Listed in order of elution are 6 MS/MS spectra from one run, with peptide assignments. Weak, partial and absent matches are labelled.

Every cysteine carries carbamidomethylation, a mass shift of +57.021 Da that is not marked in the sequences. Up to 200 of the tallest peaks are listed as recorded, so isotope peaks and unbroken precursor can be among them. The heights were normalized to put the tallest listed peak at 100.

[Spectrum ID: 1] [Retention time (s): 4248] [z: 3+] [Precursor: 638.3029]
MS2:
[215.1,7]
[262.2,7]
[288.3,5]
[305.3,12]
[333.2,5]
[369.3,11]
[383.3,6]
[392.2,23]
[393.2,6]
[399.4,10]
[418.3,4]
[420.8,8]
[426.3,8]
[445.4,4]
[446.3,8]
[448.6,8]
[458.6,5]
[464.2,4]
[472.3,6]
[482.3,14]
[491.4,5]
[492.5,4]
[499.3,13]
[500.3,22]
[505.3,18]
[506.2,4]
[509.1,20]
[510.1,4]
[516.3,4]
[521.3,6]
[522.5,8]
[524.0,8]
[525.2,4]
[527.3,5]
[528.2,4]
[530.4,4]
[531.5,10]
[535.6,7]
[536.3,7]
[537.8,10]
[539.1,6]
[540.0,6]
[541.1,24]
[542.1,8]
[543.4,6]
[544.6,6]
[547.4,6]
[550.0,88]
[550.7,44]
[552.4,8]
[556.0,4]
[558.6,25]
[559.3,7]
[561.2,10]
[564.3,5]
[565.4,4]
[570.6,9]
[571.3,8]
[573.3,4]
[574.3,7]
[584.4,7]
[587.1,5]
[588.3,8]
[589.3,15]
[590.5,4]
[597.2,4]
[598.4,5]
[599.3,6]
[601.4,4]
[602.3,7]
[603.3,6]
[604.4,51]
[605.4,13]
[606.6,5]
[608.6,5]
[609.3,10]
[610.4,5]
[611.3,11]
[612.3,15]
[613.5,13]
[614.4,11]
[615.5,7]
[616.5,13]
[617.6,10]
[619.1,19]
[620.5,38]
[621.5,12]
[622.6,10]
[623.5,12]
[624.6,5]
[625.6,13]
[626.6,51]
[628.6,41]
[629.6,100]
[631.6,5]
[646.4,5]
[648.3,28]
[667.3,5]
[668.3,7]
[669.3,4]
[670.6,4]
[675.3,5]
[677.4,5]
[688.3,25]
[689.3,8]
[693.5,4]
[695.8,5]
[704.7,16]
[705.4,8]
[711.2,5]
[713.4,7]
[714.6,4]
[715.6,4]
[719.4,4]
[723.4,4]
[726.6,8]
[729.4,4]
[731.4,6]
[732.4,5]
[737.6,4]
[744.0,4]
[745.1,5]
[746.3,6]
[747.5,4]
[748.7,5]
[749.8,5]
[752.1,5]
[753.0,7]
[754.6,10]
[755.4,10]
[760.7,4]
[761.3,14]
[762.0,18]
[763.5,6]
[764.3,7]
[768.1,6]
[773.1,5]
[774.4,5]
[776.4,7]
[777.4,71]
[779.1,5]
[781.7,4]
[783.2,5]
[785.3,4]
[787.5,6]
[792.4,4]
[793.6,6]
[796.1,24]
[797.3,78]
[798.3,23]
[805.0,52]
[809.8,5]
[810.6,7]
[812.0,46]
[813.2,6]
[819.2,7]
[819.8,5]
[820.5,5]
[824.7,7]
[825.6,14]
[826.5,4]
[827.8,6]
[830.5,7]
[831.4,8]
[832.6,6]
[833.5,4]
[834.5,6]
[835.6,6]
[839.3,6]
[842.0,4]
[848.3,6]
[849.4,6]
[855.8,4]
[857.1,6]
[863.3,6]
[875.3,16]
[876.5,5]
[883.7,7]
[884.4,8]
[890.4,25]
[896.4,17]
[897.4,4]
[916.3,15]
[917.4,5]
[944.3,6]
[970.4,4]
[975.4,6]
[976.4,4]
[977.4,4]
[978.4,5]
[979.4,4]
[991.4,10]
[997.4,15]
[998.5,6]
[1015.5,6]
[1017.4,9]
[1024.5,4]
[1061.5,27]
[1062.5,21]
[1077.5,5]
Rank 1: KNDSQDPMTVYEISSAK, very high
Modified residues: none | Share of listed intensity explained: 24% | Backbone bonds with an ion: 9 of 16 | Order not shown by the fragments: K1-Q5, Y11-E12, S15-K17
Labelled peaks:
305.3,y3
392.2,y4
393.2,y4 isotope
399.4,y7++
499.3,y9++
505.3,y5
506.2,y5 isotope
509.1,b9++
550.0,b10-H2O++
573.3,b5
604.4,y11-H2O++
688.3,b6
689.3,b6 isotope
761.3,b13++
785.3,b7
797.3,y7
798.3,y7 isotope
805.0,b14++
896.4,y8
897.4,y8 isotope
916.3,b8
917.4,b8 isotope
997.4,y9
998.5,y9 isotope
1017.4,b9

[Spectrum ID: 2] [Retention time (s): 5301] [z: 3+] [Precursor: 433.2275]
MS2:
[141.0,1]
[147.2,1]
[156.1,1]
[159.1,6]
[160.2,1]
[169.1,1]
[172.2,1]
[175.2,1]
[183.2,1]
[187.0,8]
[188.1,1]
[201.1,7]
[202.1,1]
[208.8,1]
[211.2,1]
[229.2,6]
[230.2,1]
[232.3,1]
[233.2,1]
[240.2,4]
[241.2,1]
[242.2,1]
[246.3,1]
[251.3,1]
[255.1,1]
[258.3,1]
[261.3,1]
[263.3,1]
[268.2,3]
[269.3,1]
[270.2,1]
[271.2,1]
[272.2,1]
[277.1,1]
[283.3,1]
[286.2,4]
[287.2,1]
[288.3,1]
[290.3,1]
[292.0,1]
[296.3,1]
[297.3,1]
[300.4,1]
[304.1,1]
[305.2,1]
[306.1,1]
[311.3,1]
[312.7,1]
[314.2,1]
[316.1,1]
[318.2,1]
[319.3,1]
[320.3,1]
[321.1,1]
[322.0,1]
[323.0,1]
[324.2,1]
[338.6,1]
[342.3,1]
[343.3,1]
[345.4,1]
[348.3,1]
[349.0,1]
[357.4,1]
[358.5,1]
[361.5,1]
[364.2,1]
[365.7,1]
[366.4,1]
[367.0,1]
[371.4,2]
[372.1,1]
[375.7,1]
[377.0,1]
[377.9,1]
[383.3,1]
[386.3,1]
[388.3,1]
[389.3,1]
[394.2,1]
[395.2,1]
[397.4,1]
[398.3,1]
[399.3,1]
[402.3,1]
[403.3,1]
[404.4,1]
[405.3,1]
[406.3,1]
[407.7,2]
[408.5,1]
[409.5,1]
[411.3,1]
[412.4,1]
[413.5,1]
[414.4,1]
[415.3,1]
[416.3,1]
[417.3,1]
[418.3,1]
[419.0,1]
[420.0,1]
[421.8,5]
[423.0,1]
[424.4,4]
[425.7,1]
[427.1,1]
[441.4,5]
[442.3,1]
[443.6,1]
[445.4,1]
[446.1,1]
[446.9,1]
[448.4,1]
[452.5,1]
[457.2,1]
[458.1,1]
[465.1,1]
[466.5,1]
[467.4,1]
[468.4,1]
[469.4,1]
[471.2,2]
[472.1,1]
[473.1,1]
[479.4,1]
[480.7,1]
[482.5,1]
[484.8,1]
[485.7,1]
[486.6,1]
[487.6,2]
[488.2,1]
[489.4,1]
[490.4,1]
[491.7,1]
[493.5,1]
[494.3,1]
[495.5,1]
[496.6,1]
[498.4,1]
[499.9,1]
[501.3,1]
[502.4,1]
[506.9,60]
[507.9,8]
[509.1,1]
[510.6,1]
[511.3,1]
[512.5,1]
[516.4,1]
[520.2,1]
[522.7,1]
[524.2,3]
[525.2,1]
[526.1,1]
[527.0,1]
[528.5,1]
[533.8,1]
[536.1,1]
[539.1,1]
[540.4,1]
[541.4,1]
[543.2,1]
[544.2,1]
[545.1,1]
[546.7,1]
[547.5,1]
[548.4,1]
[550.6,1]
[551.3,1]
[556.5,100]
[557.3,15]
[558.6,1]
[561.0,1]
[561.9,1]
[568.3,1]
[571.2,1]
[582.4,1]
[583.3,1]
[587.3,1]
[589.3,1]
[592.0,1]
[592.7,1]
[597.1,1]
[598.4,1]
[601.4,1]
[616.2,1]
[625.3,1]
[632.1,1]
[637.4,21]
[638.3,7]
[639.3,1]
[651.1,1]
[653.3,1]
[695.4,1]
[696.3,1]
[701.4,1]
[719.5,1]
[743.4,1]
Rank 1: DAVMWLAVQHK, high
Modified residues: none | Share of listed intensity explained: 52% | Backbone bonds with an ion: 3 of 10 | Order not shown by the fragments: D1-A2, W5-K11
Labelled peaks:
187.0,b2
268.2,b3-H2O
286.2,b3
441.4,y7++
506.9,y8++
556.5,y9++

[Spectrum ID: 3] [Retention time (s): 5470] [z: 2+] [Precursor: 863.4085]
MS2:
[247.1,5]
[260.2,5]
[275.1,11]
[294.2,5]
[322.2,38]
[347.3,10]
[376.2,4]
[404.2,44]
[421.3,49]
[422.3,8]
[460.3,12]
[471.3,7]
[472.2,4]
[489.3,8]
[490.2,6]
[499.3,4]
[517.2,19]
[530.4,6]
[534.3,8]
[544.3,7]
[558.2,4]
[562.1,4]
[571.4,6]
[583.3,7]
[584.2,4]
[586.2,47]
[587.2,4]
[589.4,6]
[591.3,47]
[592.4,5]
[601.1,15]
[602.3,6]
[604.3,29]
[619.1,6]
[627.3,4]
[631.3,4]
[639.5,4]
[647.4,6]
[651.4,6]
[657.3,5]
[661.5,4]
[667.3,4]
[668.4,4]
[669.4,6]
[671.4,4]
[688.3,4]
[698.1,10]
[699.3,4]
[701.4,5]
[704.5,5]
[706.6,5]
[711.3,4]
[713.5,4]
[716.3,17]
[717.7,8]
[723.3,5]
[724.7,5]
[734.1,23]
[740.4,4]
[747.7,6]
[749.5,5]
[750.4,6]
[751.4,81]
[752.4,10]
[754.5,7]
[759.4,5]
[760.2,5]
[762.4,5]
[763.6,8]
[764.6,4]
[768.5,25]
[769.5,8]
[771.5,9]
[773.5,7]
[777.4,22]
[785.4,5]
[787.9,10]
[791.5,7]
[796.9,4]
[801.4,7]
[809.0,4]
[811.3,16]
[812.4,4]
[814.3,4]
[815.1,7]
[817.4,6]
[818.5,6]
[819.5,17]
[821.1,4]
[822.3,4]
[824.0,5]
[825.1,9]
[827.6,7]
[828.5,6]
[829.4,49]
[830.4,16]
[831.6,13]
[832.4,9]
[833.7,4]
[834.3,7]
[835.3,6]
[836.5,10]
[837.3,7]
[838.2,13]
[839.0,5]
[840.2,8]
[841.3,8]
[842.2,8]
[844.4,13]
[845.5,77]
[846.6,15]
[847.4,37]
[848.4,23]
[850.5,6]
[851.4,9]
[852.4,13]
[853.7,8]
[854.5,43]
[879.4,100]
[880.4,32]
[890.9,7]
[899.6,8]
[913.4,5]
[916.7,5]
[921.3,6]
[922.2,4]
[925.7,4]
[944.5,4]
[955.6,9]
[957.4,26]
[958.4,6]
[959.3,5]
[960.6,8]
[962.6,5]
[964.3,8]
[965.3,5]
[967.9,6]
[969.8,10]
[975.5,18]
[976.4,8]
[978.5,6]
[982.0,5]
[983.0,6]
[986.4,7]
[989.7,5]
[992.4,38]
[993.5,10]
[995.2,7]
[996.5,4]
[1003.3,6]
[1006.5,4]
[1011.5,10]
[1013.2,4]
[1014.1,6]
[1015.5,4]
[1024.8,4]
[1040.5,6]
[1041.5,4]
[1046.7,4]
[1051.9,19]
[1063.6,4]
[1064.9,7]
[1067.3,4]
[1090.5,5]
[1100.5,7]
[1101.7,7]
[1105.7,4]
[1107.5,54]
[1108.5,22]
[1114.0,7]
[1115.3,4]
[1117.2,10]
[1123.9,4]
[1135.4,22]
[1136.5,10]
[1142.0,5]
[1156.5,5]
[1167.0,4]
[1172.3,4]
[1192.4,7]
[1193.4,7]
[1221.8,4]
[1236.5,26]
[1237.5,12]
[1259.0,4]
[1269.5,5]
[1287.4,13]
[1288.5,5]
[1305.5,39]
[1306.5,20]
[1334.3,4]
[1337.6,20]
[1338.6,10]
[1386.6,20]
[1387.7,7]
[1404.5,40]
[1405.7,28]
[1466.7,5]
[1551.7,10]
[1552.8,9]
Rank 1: ATSETEDIQCGLVFR, very high
Modified residues: only the fixed ones | Share of listed intensity explained: 50% | Backbone bonds with an ion: 13 of 14 | Order not shown by the fragments: A1-T2
Labelled peaks:
260.2,b3
322.2,y2
404.2,y3-NH3
421.3,y3
422.3,y3 isotope
517.2,y4-NH3
534.3,y4
591.3,y5
592.4,y5 isotope
716.3,b7-H2O
734.1,b7 or y12++
751.4,y6
752.4,y6 isotope
777.4,y13++
829.4,b8-H2O
830.4,b8-H2O isotope
847.4,b8
848.4,b8 isotope
854.5,p-H2O++
879.4,y7
880.4,y7 isotope
957.4,b9-H2O
975.5,b9 or y8-NH3
992.4,y8
993.5,y8 isotope
1090.5,y9-NH3
1107.5,y9
1108.5,y9 isotope
1135.4,b10
1136.5,b10 isotope
1192.4,b11
1236.5,y10
1237.5,y10 isotope
1287.4,b12-H2O
1305.5,b12
1306.5,b12 isotope
1337.6,y11
1338.6,y11 isotope
1386.6,b13-H2O
1387.7,b13-H2O isotope
1404.5,b13
1405.7,b13 isotope
1466.7,y12
1551.7,b14
1552.8,b14 isotope

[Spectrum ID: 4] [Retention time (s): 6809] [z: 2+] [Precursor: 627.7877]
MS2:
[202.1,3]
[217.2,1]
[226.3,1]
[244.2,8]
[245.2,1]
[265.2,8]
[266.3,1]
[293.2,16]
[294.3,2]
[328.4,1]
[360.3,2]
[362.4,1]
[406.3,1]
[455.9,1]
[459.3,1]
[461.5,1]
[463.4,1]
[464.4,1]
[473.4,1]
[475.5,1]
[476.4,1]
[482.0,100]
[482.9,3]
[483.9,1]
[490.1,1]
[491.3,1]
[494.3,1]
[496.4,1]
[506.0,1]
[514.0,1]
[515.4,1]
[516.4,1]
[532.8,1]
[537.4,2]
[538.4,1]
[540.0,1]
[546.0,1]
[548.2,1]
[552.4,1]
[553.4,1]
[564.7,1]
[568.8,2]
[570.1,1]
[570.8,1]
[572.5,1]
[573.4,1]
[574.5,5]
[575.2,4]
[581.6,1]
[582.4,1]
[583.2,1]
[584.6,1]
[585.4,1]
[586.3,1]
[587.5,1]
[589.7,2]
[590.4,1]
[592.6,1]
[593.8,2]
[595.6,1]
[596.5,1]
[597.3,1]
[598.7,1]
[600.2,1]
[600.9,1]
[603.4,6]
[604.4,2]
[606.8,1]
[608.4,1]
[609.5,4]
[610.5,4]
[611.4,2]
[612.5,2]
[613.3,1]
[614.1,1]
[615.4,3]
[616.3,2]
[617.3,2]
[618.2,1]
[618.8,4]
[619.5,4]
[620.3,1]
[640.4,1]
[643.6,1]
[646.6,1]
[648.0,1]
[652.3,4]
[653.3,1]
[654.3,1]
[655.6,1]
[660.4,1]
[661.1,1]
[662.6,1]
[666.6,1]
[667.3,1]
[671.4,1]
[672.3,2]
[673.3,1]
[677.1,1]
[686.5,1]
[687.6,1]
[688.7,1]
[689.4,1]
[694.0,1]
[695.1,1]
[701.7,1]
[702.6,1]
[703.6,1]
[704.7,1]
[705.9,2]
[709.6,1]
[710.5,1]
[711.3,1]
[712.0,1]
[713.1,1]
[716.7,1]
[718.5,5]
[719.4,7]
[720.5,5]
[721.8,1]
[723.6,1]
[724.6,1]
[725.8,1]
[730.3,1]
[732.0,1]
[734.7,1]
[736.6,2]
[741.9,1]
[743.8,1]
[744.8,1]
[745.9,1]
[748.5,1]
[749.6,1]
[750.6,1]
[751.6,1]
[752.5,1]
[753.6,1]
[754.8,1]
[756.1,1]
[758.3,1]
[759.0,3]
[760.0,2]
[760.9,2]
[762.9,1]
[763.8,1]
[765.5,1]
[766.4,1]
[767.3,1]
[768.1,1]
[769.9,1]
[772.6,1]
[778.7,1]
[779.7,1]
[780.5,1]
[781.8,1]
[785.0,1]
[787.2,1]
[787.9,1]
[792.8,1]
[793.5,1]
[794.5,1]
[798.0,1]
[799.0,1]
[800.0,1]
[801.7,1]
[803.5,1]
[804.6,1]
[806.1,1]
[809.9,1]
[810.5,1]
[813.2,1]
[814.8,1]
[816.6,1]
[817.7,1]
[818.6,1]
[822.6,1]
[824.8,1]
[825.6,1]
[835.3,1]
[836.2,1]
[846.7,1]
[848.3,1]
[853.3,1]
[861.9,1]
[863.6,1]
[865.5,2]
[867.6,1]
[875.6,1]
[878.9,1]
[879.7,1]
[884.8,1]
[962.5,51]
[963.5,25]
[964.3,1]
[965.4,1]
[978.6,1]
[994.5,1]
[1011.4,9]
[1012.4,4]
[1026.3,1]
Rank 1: YEPFDPFDPK, very high
Modified residues: none | Share of listed intensity explained: 56% | Backbone bonds with an ion: 4 of 9 | Order not shown by the fragments: Y1-E2, P3-F4, P6-D8, P9-K10
Labelled peaks:
244.2,y2
265.2,a2
293.2,b2
482.0,y8++
603.4,y5
604.4,y5 isotope
618.8,p-H2O++
652.3,b5
653.3,b5 isotope
718.5,y6
962.5,y8
963.5,y8 isotope
1011.4,b8
1012.4,b8 isotope

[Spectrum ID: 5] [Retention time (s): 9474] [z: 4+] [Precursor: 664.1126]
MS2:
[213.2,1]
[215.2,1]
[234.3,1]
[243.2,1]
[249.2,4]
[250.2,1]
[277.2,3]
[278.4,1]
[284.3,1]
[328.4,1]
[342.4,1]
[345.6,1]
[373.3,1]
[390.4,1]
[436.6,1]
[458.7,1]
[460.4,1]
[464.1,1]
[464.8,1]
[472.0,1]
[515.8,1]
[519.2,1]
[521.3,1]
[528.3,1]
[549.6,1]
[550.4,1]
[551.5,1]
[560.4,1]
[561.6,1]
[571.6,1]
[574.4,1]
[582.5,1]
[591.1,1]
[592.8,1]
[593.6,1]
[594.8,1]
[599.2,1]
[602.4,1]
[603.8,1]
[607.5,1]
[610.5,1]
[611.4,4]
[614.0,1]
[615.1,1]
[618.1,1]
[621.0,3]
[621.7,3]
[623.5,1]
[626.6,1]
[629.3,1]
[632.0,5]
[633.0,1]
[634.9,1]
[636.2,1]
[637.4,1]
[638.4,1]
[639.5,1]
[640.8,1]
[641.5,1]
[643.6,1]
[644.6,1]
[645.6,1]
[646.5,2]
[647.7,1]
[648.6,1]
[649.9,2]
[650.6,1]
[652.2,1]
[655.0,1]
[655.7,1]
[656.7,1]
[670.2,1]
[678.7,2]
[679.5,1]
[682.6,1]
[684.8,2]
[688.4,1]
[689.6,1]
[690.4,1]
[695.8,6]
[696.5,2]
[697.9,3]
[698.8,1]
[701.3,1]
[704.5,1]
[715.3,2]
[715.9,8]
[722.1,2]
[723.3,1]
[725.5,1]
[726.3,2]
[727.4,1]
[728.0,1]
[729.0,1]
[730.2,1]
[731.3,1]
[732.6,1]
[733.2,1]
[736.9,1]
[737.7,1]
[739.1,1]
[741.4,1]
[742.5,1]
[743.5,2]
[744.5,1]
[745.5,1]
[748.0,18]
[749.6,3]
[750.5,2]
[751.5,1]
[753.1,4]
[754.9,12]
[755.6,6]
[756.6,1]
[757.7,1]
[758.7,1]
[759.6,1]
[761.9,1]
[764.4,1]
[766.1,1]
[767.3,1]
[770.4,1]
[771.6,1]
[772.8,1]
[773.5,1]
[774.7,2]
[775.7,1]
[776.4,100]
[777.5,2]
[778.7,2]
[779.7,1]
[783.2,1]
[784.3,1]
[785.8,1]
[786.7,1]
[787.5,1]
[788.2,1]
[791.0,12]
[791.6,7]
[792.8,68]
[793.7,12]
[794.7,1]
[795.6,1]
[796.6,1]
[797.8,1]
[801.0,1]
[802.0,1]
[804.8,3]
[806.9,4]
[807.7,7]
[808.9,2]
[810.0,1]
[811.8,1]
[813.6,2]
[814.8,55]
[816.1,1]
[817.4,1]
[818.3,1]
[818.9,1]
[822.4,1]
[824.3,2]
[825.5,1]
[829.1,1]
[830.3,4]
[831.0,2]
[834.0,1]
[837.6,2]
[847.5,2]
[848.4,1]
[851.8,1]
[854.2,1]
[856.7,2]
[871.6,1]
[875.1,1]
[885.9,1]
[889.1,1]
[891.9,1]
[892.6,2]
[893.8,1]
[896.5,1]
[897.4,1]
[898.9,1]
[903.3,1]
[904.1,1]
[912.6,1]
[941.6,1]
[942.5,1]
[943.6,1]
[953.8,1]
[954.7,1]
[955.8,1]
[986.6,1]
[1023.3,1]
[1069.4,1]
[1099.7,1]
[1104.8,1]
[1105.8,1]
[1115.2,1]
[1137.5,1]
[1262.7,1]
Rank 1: IVAPDLYVAVGISGAIQHLAGMKDSK, high
Modified residues: none | Share of listed intensity explained: 15% | Backbone bonds with an ion: 5 of 25 | Order not shown by the fragments: I1-V2, P4-A9, G11-I12, S13-K26
Labelled peaks:
722.1,y14++
791.0,y23+++
806.9,y16++
814.8,y24+++
856.7,y17++

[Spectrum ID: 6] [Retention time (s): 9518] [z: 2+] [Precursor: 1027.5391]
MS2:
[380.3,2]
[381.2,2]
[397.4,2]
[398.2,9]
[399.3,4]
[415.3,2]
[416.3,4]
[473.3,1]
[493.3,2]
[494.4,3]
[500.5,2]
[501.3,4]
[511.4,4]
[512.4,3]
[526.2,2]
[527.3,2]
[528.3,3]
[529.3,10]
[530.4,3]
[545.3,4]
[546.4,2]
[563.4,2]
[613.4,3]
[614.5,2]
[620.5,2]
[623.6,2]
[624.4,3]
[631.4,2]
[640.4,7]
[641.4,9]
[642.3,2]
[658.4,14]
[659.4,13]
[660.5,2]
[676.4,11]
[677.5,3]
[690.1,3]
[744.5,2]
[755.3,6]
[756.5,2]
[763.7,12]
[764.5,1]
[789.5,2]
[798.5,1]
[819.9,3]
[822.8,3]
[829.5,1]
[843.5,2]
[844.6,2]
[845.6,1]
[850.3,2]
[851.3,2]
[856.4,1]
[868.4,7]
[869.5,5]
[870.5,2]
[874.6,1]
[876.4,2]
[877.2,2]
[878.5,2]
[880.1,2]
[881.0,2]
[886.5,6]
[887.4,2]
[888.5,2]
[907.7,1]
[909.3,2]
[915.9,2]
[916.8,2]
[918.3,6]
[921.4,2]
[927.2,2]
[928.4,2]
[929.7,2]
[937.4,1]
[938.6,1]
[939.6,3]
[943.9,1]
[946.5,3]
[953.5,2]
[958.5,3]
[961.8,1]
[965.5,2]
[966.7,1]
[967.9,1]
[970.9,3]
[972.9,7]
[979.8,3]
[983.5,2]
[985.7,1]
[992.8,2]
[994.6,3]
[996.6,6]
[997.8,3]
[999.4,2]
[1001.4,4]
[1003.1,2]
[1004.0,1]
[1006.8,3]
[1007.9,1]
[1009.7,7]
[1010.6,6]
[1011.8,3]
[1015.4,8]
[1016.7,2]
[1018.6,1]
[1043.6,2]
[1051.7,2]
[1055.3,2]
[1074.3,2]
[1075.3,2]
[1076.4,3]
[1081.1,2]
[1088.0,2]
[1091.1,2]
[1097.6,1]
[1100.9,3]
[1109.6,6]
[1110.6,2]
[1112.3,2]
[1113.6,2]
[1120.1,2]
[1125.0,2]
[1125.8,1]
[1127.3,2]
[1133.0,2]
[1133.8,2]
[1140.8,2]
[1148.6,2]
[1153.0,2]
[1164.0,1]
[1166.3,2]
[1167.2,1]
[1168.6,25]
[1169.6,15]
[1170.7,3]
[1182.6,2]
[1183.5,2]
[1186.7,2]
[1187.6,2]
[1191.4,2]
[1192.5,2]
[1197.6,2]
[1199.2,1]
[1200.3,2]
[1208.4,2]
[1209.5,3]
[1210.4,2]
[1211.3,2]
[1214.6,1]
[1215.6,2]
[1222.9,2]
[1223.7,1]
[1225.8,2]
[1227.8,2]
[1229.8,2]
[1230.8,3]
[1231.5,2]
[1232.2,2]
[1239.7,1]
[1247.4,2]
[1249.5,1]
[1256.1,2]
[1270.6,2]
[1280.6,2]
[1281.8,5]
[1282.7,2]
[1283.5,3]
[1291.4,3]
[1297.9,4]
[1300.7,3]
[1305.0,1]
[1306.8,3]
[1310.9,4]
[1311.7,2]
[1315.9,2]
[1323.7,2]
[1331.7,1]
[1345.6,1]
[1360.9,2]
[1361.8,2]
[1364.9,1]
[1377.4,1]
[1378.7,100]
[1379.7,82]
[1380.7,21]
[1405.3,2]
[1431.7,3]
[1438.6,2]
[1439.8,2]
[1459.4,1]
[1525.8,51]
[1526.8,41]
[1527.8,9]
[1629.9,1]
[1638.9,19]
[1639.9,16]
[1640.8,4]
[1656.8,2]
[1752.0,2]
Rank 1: NSTIIFPLPIDVM(+15.99)ATFMK, moderate; or NSTIIFPLPIDVMATFM(+15.99)K, very low
These differ only in where the modification sits.
Labelled peaks for the leading candidate:
398.2,b4-H2O
416.3,b4
501.3,a5
511.4,b5-H2O
529.3,b5
530.4,b5 isotope
641.4,y11++
658.4,b6-H2O
676.4,b6
677.5,b6 isotope
755.3,b7-H2O
763.7,y13++
843.5,y7
886.5,b8
887.4,b8 isotope
958.5,y8
1168.6,y10
1169.6,y10 isotope
1310.9,b12
1311.7,b12 isotope
1378.7,y12
1379.7,y12 isotope
1525.8,y13
1526.8,y13 isotope
1638.9,y14
1639.9,y14 isotope

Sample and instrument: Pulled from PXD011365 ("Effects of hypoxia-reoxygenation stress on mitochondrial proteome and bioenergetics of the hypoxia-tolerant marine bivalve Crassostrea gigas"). The sample derives from Magallana gigas. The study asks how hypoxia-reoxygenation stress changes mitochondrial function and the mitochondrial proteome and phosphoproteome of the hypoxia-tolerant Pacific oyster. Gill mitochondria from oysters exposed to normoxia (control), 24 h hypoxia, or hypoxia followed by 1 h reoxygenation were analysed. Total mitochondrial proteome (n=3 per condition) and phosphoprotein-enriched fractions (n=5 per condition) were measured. Experimental condition: material: gill mitochondria; extract: phosphoprotein-enriched mitochondrial proteins. The digest was prepared with trypsin. Peptides were fragmented with CID. Fragment tolerance: 0.5 m/z.